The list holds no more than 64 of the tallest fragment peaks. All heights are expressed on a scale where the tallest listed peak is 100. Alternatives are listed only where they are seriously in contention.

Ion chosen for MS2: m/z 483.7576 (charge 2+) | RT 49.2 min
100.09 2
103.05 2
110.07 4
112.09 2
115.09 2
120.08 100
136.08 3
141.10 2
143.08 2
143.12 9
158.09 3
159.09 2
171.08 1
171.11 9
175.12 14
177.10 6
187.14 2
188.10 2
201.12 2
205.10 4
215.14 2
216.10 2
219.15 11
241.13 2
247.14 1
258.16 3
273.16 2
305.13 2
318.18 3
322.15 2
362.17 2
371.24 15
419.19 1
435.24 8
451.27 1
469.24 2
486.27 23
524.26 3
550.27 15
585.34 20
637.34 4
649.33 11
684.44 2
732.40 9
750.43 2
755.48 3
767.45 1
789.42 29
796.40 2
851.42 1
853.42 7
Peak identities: y(1) +R (175.12); y(2) +M[Oxidation] (322.15); y(3) +L (435.24); y(4) +D (550.27); y(5) +V (649.33); y(6) +F (796.40); y(7) +G (853.42); b(2) +LG (171.11); b(3) +F (318.18); y(1)-17 (158.09); y(2)-64 (258.16); y(2)-17 (305.13); y(3)-64 (371.24); y(4)-64 (486.27); y(5)-64 (585.34); y(6)-64 (732.40); y(7)-64 (789.42); a(2) (143.12); internal GF-28 (177.10); internal GF (205.10); internal FV-28 (219.15); internal FV (247.14); internal FVD (362.17); internal GFVD (419.19); imm(R-17) (112.09); imm(F) (120.08)
Call: LGFVDLM[Oxidation]R
Reliability: 99%
Mods: oxidation on M7 | Calculated monoisotopic mass: 965.5004 Da | Mass error: +0.2 ppm | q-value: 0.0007 | From protein: Ribulose bisphosphate carboxylase large chain (cbbL, Q31NB3) | Protein positions: 340-347 | Residues the ladder does not order: none

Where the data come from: The sample was obtained from Synechococcus elongatus PCC 7942 = FACHB-805. Sample conditions: strain: PCC 7942; material: isolated thylakoid membranes; genotype: wild type; medium: BG11; treatment: growth light (40 µmol photons m-2 s-1); time: 14 days. Cleaved with trypsin. Note that the instrument was Q Exactive.